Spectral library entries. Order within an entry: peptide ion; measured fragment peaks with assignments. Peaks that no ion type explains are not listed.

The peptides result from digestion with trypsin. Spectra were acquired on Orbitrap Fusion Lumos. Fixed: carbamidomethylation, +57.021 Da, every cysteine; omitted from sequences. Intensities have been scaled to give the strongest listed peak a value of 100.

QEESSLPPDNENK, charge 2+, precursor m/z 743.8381
101.070 = 3 a1
102.055 = 4 immonium E
129.102 = 5 y1-H2O
147.112 = 2 y1
199.071 = 2 int. ES-H2O
213.086 = 2 int. PD
217.080 = 2 int. ES
230.113 = 5 a2
240.097 = 5 b2-H2O
241.081 = 11 b2-NH3
258.108 = 7 b2
259.090 = 2 int. EE
261.155 = 3 y2
310.139 = 2 int. PPD
369.140 = 4 b3-H2O
370.123 = 16 b3-NH3
387.149 = 4 b3
424.181 = 3 int. PPDN
456.171 = 5 b4-H2O
457.156 = 4 b4-NH3
504.240 = 6 y4
543.201 = 5 b5-H2O
553.224 = 7 int. PPDNE
619.269 = 2 y5
656.286 = 5 b6-H2O
667.267 = 3 int. PPDNEN
698.306 = 2 y6-H2O
699.295 = 3 y6-NH3
716.317 = 15 y6
795.365 = 6 y7-H2O
796.347 = 13 y7-NH3
813.371 = 100 y7
926.465 = 5 y8
1100.521 = 3 y10
1229.562 = 2 y11
P(correct): 0.99

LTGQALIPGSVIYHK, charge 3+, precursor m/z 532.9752
110.071 = 5 immonium H
129.102 = 2 y1-H2O
147.112 = 3 y1
155.081 = 3 int. PG
158.092 = 2 int. GQ-CO
185.127 = 3 int. AL
186.087 = 4 int. GQ
187.144 = 7 a2
215.139 = 6 b2
242.112 = 3 int. PGS
254.150 = 2 b3-H2O
257.123 = 8 int. GQA
266.160 = 3 y2-H2O
284.171 = 6 y2
287.134 = 5 int. TGQ
298.211 = 3 int. ALI
301.129 = 4 int. YH
313.186 = 2 int. QAL
341.180 = 2 int. PGSV
358.172 = 5 int. TGQA
370.207 = 6 int. GQAL
443.261 = 4 a5
447.235 = 10 y3
453.244 = 5 b5-H2O
471.256 = 15 b5
556.344 = 3 a6
560.320 = 7 y4
566.331 = 7 b6-H2O
567.320 = 4 b6-NH3
584.341 = 11 b6
617.329 = 3 int. PGSVIY
659.387 = 3 y5
746.414 = 6 y6
785.431 = 3 y7-H2O
803.438 = 18 y7
882.483 = 13 y8-H2O
900.492 = 100 y8
1013.567 = 5 y9
P(correct): 0.99

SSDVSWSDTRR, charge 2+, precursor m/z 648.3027
175.071 = 1 b2
175.119 = 5 y1
187.107 = 2 int. VS
272.087 = 4 b3-H2O
290.098 = 9 b3
361.172 = 2 a4
389.166 = 1 b4
415.241 = 1 y3-NH3
432.267 = 5 y3
458.187 = 1 b5-H2O
476.195 = 2 b5
617.299 = 4 y5-NH3
634.328 = 1 y5
803.379 = 4 y6-NH3
820.404 = 3 y6
889.428 = 1 y7-H2O
890.411 = 8 y7-NH3
907.437 = 6 y7
988.490 = 2 y8-H2O
989.476 = 1 y8-NH3
1006.504 = 20 y8
1104.507 = 1 y9-NH3
1121.486 = 2 b10
1121.531 = 2 y9
1208.563 = 1 y10
1295.596 = 100 precursor
P(correct): 0.99

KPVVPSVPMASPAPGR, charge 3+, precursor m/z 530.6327
141.102 = 3 int. PA-CO
157.097 = 2 int. PS-CO
159.076 = 2 int. AS
167.081 = 3 int. PS-H2O
169.097 = 4 int. PA
169.133 = 3 int. PV-CO
175.119 = 5 y1
185.092 = 4 int. PS
197.128 = 5 int. PV
201.105 = 20 int. PM-CO
226.155 = 3 b2
229.100 = 17 int. PM
249.145 = 15 y5^2
266.150 = 6 int. PAP
284.160 = 6 int. VPS
296.196 = 7 int. PVV
300.136 = 12 int. PMA
307.213 = 3 b3-H2O
312.166 = 12 y3-NH3
325.223 = 6 b3
329.192 = 21 y3
387.169 = 7 int. PMAS
400.230 = 10 y4
424.291 = 20 b4
480.257 = 3 y5-NH3
497.282 = 94 y5
579.347 = 3 int. PVVPSV
584.314 = 55 y6
590.365 = 17 b6-H2O
608.376 = 27 b6
637.337 = 7 y7-H2O
655.351 = 75 y7
679.450 = 10 a7
689.435 = 10 b7-H2O
707.444 = 100 b7
786.391 = 31 y8
804.497 = 10 b8
865.433 = 15 y9-H2O
883.444 = 56 y9
935.536 = 12 b9
1006.574 = 2 b10
1093.604 = 2 b11
P(correct): 0.99

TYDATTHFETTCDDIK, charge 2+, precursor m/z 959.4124
110.071 = 23 immonium H
129.102 = 31 y1-H2O
130.086 = 36 y1-NH3
133.043 = 7 immonium C(cam)
136.076 = 13 immonium Y
147.113 = 62 y1
237.123 = 100 a2
239.114 = 12 int. TH
242.186 = 7 y2-H2O
257.139 = 7 int. HF-CO
260.197 = 65 y2
265.118 = 27 b2
276.065 = 7 int. CD
279.097 = 13 int. YD
285.134 = 15 int. HF
362.134 = 7 b3-H2O
375.224 = 18 y3
380.145 = 61 b3
386.182 = 7 int. THF
391.091 = 29 int. CDD
396.166 = 7 int. HFE-H2O
414.177 = 8 int. HFE
433.172 = 8 b4-H2O
451.181 = 13 b4
490.254 = 10 y4
492.138 = 16 int. TCDD
515.225 = 9 int. THFE
534.220 = 9 b5-H2O
635.267 = 12 b6-H2O
650.282 = 18 y5
751.330 = 18 y6
762.342 = 17 a7
772.326 = 18 b7-H2O
790.336 = 20 b7
852.378 = 26 y7
909.409 = 9 a8
937.404 = 19 b8
981.418 = 30 y8
1066.448 = 21 b9
1128.487 = 48 y9
1149.484 = 8 b10-H2O
1167.494 = 8 b10
1247.537 = 8 y10-H2O
1265.547 = 50 y10
1366.592 = 22 y11
1467.639 = 13 y12
1538.680 = 12 y13
1658.627 = 22 b14
P(correct): 0.99

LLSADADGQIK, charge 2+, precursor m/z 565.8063
101.071 = 2 immonium Q
129.102 = 3 y1-H2O
130.086 = 2 y1-NH3
131.081 = 5 int. SA-CO
147.113 = 4 y1
159.076 = 4 int. SA
173.128 = 2 int. LS-CO
186.087 = 2 int. GQ
187.071 = 1 int. AD
199.180 = 66 a2
201.123 = 2 int. LS
227.175 = 20 b2
260.197 = 5 y2
274.102 = 3 int. SAD
296.196 = 3 b3-H2O
301.113 = 2 int. DGQ
302.096 = 2 int. DAD
314.206 = 4 b3
345.141 = 1 int. SADA
371.229 = 1 y3-NH3
372.151 = 2 int. ADGQ
387.188 = 1 int. LSAD
388.256 = 1 y3
428.249 = 1 y4-NH3
445.276 = 21 y4
560.303 = 8 y5
631.341 = 18 y6
729.341 = 1 y7-NH3
746.367 = 23 y7
817.403 = 17 y8
886.420 = 6 y9-H2O
904.435 = 100 y9
999.513 = 2 y10-H2O
1017.519 = 10 y10
P(correct): 0.99